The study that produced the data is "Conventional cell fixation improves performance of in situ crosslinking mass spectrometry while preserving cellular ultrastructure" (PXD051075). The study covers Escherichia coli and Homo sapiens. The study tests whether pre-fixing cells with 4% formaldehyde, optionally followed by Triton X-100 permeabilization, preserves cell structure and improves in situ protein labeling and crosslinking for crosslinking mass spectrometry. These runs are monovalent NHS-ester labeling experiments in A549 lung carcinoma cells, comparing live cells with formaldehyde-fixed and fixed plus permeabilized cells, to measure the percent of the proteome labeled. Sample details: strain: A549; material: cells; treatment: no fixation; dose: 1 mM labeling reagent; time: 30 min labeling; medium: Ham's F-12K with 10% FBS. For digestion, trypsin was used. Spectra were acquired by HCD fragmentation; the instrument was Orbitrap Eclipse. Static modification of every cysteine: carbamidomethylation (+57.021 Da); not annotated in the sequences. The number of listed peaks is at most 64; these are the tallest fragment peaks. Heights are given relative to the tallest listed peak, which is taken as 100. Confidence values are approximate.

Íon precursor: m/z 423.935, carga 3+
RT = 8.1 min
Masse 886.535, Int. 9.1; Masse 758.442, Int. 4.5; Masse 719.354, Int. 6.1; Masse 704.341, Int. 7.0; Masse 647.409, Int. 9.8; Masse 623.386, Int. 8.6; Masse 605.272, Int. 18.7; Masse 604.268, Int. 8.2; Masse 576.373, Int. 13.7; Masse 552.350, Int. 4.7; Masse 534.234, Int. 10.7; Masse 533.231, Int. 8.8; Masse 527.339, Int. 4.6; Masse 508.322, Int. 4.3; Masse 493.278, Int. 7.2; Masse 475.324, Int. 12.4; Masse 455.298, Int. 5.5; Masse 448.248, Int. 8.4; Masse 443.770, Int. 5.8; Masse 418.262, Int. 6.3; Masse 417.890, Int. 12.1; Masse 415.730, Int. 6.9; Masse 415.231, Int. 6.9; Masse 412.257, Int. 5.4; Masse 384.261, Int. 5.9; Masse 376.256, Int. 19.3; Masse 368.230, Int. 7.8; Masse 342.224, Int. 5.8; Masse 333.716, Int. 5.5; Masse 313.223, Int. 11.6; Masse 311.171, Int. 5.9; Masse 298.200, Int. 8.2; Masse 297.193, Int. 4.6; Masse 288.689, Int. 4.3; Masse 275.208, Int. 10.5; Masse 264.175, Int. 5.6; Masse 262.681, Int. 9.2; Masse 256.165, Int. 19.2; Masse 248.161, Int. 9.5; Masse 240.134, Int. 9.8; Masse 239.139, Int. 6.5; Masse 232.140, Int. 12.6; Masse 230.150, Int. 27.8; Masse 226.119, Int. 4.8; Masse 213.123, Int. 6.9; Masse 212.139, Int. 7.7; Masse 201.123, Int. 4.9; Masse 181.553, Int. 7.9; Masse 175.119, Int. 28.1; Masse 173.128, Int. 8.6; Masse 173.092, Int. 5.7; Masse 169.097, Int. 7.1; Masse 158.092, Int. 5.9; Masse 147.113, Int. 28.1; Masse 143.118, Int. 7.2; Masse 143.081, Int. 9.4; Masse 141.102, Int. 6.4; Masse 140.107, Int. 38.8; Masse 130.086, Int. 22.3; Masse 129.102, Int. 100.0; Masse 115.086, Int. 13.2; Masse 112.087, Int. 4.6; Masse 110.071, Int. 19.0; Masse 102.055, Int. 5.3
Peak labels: y1 +K (147.11), y2 +K (275.21), y3 +T (376.26), y4 +V (475.32), y8 (886.54), y8++ (443.77), b3 +AKL (313.22), b4 +A (384.26), y1-H2O (129.10), y1-NH3 (130.09), precursor-NH3+++ (418.26)
Leading candidate: AKLANPSIVTKK
Match confidence: high, 99%
Chemical formula: C57H104N16O16
Monoisotopic mass: 1268.7816 Da
Bonds covered: 6 of 11
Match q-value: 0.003